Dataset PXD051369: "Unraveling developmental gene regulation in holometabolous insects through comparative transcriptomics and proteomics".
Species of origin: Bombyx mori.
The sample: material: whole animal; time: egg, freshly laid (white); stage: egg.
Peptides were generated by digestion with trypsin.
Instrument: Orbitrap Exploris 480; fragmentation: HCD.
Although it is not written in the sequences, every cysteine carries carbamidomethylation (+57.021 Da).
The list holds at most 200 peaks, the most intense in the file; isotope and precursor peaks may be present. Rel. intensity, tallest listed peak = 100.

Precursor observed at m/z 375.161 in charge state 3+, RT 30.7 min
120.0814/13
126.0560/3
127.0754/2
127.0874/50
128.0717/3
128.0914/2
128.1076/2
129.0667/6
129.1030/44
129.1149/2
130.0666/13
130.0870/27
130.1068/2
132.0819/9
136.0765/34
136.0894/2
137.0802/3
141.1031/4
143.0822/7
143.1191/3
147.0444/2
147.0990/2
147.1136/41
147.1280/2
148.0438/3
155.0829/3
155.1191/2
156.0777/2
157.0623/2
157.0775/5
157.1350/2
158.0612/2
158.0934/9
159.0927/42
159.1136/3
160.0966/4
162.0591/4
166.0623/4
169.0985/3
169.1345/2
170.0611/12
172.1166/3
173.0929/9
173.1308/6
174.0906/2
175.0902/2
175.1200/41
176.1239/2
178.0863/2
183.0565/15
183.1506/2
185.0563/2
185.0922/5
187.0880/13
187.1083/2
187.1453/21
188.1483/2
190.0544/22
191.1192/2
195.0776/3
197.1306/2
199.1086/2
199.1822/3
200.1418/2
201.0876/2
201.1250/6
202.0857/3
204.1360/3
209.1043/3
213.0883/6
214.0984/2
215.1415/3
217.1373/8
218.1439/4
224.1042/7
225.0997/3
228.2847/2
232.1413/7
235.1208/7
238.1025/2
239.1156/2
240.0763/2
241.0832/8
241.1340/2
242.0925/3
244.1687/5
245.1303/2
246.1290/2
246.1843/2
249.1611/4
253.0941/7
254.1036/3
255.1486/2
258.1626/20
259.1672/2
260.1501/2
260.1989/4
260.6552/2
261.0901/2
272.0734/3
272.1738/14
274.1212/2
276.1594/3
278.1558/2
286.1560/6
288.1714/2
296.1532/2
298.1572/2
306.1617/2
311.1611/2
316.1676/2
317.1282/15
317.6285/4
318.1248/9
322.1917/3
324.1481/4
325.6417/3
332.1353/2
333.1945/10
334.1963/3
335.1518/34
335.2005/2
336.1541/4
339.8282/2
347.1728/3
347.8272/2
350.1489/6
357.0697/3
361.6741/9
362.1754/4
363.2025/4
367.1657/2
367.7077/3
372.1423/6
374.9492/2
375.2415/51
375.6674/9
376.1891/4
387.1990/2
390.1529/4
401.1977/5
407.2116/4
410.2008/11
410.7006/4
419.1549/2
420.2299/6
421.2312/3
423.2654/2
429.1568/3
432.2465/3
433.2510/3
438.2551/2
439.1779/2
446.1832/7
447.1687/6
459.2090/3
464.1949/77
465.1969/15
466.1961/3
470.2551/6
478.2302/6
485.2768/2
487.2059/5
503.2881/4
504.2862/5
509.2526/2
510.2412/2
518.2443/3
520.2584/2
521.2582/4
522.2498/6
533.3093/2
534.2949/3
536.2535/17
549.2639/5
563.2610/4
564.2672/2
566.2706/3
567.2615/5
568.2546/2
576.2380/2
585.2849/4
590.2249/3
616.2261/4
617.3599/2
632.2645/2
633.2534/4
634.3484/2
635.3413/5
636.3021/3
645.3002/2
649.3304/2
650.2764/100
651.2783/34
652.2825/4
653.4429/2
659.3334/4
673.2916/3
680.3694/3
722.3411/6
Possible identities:
  [+42.0106]-M[+15.9949]DPHDHWK: 0.99
Modifications: acetylation on the N-terminus and oxidation on M1; Calculated mass: 1122.4553 Da; Explained intensity: 19%; Bonds covered: 7 of 7; Precursor neutral mass: 1122.461 Da; Residues the ladder does not order: none
Explained peaks: 147.11 y1, 333.19 y2, 470.26 y3, 585.28 y4, 722.34 y5, 361.67 y5++, 410.20 y6++, 190.05 b1, 129.10 y1-H2O, 130.09 y1-NH3, 316.17 y2-NH3, 568.25 y4-NH3, 401.20 y6-H2O++, 241.08 b2-CH4SO, 590.22 b5-CH4SO, 162.06 a1, 159.09 imm(W), 160.10 imm(W) isotope, 334.20 y2 isotope, 362.18 y5++ isotope, 410.70 y6++ isotope